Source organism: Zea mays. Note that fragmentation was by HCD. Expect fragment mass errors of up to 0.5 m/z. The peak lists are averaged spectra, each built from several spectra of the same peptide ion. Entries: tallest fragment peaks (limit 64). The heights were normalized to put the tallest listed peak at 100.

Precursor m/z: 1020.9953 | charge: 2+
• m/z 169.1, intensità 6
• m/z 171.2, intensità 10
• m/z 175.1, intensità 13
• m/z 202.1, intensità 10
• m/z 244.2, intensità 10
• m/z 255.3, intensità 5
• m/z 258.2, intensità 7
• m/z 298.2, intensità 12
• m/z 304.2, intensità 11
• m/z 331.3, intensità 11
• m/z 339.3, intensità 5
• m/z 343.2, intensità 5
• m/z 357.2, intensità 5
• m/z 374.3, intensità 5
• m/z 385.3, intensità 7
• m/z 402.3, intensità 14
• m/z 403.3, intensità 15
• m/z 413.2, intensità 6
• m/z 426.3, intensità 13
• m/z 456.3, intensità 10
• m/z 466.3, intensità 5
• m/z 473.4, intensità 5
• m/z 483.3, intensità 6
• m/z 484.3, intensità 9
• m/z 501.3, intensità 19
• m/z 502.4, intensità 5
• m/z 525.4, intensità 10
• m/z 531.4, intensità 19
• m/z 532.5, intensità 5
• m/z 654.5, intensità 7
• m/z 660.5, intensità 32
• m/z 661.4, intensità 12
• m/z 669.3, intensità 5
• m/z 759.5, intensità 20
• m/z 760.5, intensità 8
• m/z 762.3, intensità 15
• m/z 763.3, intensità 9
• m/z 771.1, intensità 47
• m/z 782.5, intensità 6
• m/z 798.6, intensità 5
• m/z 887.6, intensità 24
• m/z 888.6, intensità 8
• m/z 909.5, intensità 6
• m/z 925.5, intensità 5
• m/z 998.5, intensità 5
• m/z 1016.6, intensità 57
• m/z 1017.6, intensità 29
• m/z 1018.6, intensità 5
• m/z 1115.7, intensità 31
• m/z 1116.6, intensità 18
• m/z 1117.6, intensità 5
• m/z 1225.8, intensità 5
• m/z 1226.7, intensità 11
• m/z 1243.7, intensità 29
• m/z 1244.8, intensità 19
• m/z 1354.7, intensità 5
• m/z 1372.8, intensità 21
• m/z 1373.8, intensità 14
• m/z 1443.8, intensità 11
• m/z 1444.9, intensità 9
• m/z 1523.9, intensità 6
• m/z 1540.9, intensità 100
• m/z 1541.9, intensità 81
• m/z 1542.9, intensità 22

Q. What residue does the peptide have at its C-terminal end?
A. The residue is arginine (R).

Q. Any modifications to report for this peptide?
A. Modifications to report: none.

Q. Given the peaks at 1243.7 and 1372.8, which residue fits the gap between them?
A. A difference of 129.1 is observed; it matches glutamate (E), residue mass 129.0.

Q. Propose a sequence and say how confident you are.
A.
- VASNEPAEQVEQVEQVER: 99%

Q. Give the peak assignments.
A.
- b2, 171.2
- y1, 175.1
- b3, 258.2
- y2, 304.2
- y3-H2O, 385.3
- y3, 403.3
- a5, 473.4
- b5-H2O, 483.3
- b5-NH3, 484.3
- b5, 501.3
- b5 iso1, 502.4
- y4, 531.4
- y4 iso1, 532.5
- y5, 660.5
- y5 iso1, 661.4
- b7, 669.3
- y6, 759.5
- y6 iso1, 760.5
- y13(2+), 771.1
- b8, 798.6
- y7, 887.6
- y7 iso1, 888.6
- b9-NH3, 909.5
- y8-H2O, 998.5
- y8, 1016.6
- y8 iso1, 1017.6
- y9, 1115.7
- y9 iso1, 1116.6
- y10-H2O, 1225.8
- y10-NH3, 1226.7
- y10, 1243.7
- y10 iso1, 1244.8
- y11-H2O, 1354.7
- y11, 1372.8
- y11 iso1, 1373.8
- y12, 1443.8
- y12 iso1, 1444.9
- y13-NH3, 1523.9
- y13, 1540.9
- y13 iso1, 1541.9